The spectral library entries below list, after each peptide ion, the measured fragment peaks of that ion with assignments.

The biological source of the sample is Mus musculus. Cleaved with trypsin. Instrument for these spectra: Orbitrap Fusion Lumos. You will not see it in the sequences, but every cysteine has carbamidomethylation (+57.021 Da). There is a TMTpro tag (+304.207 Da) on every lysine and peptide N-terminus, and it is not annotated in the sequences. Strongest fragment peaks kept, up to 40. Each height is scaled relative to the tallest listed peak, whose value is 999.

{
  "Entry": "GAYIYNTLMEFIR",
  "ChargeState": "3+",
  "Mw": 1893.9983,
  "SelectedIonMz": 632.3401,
  "masses": [596.335, 709.419, 136.075, 695.353, 433.272, 808.436, 1023.526, 568.340, 909.484, 564.313, 872.481, 435.271, 175.119, 681.424, 1006.504, 1186.588, 1169.565, 716.424, 1069.561, 278.113, 261.089, 362.235, 405.277, 1005.516, 408.158, 271.176, 361.150, 533.324, 420.241, 734.435, 418.244, 815.492, 198.087, 986.523, 519.345, 216.097, 120.080, 1087.572, 288.202, 833.503],
  "heights": [999, 687, 546, 482, 387, 267, 241, 198, 192, 158, 142, 137, 126, 121, 119, 116, 106, 70, 64, 61, 58, 57, 56, 55, 50, 48, 48, 47, 46, 44, 43, 43, 42, 40, 40, 36, 36, 35, 33, 32],
  "annotation": ["b3", "b4", "immonium Y", "y5", "b2", "y6", "y8", "a3", "y7", "y4", "b5", "y3", "y1", "a4", "y8-NH3", "y9", "y9-NH3", "", "b7-H2O", "int(YN)", "int(ME)", "b1", "a2", "y8-H2O", "int(MEF)", "y2-NH3", "", "", "", "", "y3-NH3", "", "int(NT-H2O)", "b6", "", "int(NT)", "immonium F", "b7", "y2", ""]
}
Match probability: 0.99

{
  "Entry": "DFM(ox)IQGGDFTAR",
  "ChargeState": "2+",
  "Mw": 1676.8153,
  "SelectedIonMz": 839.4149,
  "masses": [1457.696, 494.271, 1194.587, 175.118, 420.240, 539.313, 777.350, 807.412, 120.080, 230.170, 567.309, 650.345, 305.213, 919.424, 723.341, 990.461, 246.155, 1440.678, 158.092, 714.342, 229.129, 964.482, 947.457, 110.071, 330.177, 851.401, 1047.518, 348.256, 1151.550, 450.245, 346.139, 709.416, 451.319, 976.443, 1309.613, 706.312, 906.403, 358.135, 221.128, 592.270],
  "heights": [999, 521, 343, 280, 232, 176, 164, 152, 122, 121, 114, 108, 100, 93, 93, 89, 86, 86, 78, 73, 70, 68, 60, 55, 52, 51, 47, 46, 46, 45, 44, 42, 42, 41, 41, 40, 40, 38, 38, 38],
  "annotation": ["", "y4", "y11-CH4SO", "y1", "b1", "a2", "", "precursor-CH4SO^2", "immonium F", "", "b2", "b3-CH4SO", "cleaved tag", "", "y7", "", "y2", "", "y1-NH3", "b3", "y2-NH3", "y9", "y9-NH3", "", "y3-NH3", "y8", "y10-CH4SO", "", "", "", "", "", "", "", "", "y7-NH3", "", "int(QGGD)", "", "y5-NH3"]
}
Match probability: 0.99